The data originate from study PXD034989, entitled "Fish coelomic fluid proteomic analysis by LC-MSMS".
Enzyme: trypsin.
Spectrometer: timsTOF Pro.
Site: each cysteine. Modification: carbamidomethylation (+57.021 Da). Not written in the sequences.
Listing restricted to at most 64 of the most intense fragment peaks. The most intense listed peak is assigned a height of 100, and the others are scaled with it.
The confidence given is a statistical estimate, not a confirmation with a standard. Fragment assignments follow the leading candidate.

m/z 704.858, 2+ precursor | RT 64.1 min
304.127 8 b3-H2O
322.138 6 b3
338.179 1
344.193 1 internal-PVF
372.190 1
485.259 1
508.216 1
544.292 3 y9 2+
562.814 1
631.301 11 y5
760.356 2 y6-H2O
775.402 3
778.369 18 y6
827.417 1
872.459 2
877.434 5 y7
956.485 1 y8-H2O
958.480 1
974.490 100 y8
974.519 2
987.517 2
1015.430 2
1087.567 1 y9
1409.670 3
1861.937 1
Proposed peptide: GTYIPVFPTEER (probable, 90%)
Molecular formula: C65H97N15O20 | Monoisotopic mass: 1407.7034 Da | Share of listed intensity explained: 87% | Bond coverage: 5 of 11 | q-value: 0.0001